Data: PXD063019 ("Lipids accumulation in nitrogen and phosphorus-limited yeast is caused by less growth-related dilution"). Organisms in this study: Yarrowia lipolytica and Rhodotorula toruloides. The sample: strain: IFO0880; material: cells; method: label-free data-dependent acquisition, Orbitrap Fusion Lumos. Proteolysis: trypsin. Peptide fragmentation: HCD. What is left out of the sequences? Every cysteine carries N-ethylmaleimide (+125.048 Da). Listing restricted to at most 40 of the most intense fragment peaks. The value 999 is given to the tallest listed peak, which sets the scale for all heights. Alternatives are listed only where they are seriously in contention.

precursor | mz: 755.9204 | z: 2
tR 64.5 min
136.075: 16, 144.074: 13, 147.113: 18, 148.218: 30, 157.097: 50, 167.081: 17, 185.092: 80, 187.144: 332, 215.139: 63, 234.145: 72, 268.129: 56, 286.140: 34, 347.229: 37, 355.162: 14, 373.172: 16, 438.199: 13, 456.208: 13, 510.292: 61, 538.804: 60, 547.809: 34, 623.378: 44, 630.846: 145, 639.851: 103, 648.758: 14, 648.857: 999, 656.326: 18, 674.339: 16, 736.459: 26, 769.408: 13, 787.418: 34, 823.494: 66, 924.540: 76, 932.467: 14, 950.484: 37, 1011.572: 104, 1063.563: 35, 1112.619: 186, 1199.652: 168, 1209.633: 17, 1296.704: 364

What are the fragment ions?
136.075	Imm-Y
147.113	y1
157.097	internal PS-CO
167.081	internal PS-H2O
185.092	internal PS
187.144	a2
215.139	b2
234.145	y2
268.129	internal PST-H2O
286.140	internal PST
347.229	y3
373.172	internal PSTS
510.292	y4
547.809	y10-H2O++
623.378	y5
639.851	y12-H2O++
648.857	y12++
736.459	y6
823.494	y7
924.540	y8
1011.572	y9
1112.619	y10
1199.652	y11
1296.704	y12

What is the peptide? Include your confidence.
TIPSTSTSLLYISK
ID confidence: confident